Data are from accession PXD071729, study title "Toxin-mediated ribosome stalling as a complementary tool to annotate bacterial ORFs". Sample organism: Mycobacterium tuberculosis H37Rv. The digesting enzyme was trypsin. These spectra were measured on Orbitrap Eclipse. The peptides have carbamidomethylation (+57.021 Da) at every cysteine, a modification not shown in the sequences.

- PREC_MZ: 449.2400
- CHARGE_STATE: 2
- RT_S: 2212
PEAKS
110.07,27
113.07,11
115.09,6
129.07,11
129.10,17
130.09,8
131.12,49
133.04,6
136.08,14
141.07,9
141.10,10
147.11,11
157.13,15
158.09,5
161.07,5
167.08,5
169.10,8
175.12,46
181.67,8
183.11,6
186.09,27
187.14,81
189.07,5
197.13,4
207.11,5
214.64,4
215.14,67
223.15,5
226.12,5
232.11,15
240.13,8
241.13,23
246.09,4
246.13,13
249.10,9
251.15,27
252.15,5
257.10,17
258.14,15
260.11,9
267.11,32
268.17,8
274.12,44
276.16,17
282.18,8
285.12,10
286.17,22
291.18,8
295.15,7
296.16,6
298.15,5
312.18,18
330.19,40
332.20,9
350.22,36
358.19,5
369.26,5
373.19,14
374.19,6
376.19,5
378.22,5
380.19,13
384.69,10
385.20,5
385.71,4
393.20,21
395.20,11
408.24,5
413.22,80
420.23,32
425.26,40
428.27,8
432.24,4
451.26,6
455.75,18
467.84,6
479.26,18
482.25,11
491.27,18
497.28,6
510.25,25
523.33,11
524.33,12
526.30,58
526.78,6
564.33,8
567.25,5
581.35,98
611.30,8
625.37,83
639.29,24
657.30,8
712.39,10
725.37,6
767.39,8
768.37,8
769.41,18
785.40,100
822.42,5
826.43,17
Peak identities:
- 175.12: y1 +R
- 312.18: y2 +H
- 425.26: y3 +L
- 524.33: y4 +V
- 581.35: y5 +G
- 291.18: y5^2
- 712.39: y6 +M
- 769.41: y7 +G
- 826.43: y8 +G
- 129.07: b2 +AG
- 186.09: b3 +G
- 295.15: y2-NH3
- 408.24: y3-NH3
- 564.33: y5-NH3
- 158.09: a3
- 246.09: internal GGM
- 350.22: internal VLH
- 110.07: imm H
Putative IDs:
1. AGGMGVLHR	99%
Error: +0.4 ppm | Protein match: Inosine-5'-monophosphate dehydrogenase (guaB, P9WKI7) | Precursor neutral mass: 896.465 Da | Residues whose order the peaks leave open: none
Another precursor seems to contribute: LCVLHEK (2+, m/z 449.74): y1 147.11, b2 274.12, y2 276.16, b3 373.19, y3 413.22, y4 526.30, y5 625.37, y6 785.40